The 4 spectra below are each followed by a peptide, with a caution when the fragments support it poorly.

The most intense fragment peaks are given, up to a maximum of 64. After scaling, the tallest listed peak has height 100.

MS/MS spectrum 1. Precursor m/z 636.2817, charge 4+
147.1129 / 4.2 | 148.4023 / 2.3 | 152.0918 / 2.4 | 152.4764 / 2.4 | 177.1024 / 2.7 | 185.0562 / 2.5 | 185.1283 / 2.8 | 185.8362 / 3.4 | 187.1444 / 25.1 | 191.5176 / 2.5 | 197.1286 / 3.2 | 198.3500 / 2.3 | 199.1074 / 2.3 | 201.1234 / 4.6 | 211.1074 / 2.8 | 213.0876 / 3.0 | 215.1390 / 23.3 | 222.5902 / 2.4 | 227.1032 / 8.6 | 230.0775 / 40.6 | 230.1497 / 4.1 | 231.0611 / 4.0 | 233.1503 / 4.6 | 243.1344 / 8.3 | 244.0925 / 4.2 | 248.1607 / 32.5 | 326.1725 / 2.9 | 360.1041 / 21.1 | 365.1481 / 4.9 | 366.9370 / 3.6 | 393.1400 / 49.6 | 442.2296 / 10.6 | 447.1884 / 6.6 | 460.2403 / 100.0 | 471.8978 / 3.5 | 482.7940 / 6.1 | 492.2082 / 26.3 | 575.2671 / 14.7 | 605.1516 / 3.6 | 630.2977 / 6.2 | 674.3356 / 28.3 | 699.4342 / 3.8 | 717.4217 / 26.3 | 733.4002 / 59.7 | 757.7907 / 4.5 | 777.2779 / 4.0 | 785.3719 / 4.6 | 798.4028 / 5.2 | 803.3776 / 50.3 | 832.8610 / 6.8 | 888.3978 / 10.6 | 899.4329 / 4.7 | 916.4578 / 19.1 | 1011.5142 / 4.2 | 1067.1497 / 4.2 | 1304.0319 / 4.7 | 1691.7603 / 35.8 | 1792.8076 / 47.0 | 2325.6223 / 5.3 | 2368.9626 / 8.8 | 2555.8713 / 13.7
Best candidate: unknown
Neutral mass: 2541.098 Da

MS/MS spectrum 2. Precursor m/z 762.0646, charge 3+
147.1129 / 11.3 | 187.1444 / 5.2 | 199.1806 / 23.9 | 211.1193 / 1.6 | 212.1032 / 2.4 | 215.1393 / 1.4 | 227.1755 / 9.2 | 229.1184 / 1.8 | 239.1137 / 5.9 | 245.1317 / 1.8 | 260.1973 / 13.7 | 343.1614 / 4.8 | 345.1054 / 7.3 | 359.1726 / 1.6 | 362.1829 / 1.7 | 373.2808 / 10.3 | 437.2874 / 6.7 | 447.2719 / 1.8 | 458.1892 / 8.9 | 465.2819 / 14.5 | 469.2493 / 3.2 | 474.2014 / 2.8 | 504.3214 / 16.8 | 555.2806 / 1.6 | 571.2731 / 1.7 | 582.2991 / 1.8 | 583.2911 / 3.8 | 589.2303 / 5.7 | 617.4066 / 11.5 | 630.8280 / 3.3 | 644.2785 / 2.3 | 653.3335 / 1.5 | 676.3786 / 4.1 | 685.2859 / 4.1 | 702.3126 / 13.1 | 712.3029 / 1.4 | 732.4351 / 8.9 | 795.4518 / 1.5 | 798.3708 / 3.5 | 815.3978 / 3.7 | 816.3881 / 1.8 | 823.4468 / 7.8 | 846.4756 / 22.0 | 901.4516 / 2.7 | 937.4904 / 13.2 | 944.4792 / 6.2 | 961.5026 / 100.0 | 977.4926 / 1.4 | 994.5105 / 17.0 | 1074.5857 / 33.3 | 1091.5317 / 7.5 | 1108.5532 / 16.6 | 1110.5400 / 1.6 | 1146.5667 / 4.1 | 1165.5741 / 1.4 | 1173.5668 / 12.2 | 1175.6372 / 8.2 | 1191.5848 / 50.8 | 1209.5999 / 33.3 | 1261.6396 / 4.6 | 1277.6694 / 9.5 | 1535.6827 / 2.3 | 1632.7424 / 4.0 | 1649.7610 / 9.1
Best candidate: no confident match
Neutral mass: 2283.172 Da

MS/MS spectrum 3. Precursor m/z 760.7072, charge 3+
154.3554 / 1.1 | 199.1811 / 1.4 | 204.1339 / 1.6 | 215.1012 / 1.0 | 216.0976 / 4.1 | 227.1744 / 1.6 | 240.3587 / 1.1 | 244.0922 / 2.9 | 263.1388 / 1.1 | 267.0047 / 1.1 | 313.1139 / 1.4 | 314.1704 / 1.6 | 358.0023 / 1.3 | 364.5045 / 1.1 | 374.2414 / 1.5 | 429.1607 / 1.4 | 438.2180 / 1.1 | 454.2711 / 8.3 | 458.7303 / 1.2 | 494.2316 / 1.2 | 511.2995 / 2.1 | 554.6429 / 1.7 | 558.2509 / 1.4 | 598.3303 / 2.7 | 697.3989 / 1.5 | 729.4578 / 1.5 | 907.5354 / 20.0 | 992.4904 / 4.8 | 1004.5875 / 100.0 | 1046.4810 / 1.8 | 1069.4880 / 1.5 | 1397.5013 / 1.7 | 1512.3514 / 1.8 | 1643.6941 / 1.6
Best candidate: unidentified
Neutral mass: 2279.100 Da

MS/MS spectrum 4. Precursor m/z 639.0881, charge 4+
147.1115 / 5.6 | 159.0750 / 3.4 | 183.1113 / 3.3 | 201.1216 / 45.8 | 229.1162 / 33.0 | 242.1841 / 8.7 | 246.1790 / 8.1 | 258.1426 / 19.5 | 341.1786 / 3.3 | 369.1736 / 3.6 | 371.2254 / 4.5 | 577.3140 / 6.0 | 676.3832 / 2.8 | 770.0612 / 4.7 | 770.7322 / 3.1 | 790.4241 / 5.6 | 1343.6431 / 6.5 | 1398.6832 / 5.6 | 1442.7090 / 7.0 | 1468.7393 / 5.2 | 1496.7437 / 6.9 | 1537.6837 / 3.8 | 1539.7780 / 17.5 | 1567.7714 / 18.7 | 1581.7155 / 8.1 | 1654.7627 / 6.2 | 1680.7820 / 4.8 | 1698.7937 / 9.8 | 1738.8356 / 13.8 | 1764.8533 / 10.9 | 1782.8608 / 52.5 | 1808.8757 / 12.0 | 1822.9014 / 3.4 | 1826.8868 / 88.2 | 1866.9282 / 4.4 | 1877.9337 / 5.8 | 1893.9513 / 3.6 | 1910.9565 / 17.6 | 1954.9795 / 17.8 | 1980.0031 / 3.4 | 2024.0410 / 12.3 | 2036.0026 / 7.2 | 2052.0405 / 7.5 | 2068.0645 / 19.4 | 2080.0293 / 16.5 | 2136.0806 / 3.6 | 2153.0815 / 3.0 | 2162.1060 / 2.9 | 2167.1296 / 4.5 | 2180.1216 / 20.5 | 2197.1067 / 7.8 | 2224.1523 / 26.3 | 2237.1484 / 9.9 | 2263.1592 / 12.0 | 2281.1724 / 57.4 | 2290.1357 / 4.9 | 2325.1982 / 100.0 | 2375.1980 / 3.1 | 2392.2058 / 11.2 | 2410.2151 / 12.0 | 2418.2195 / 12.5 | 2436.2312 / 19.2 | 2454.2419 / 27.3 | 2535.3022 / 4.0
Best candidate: no confident match
Neutral mass: 2552.323 Da

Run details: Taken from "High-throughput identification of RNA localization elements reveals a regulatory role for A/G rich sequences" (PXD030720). Sample source (organism): Mus musculus. The proteins underwent trypsin digestion. The peptides were measured on Q Exactive HF. Fragment peaks have been charge-reduced to 1+ wherever their charge could be determined.